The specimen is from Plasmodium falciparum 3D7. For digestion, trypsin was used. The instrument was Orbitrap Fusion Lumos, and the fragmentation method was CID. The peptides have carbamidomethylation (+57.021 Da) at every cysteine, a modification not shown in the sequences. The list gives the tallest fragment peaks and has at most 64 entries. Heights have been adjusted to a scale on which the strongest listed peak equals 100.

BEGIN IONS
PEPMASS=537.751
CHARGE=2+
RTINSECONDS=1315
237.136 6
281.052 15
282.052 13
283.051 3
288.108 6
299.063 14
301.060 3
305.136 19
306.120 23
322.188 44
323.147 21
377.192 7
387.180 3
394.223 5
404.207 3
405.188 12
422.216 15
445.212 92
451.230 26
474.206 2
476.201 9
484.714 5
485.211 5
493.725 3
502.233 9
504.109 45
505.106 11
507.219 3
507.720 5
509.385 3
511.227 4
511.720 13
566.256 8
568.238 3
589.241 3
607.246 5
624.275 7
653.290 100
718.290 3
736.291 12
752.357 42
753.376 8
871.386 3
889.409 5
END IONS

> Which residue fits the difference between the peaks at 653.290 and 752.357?
Peak-to-peak difference 99.067; matches valine (V), residue mass 99.068.

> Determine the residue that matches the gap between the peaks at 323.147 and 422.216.
The gap is 99.069, which matches valine (V), residue mass 99.068.

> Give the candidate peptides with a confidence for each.
ANHVSDEFR
Probability: 99%

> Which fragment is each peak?
int HV at 237.136; b3-18 at 305.136; b3-17 at 306.120; y2 at 322.188; b3 at 323.147; a4 at 394.223; b4-18 at 404.207; b4-17 at 405.188; b4 at 422.216; y7^2 at 445.212; y3 at 451.230; y8-17^2 at 493.725; y8^2 at 502.233; y4 at 566.256; b6-17 at 607.246; b6 at 624.275; y5 at 653.290; b7-17 at 736.291; y6 at 752.357; y7 at 889.409

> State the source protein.
60S ribosomal protein L3 (PF3D7_1027800, Q8IJC6), residues 107 to 115.

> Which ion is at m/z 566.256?
m/z 566.256 is labelled y4, which refers to the last 4 residues (DEFR), charge 1+.

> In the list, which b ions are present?
b3, b4 and b6.

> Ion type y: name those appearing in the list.
y2, y3, y4, y5, y6, y7 and y8.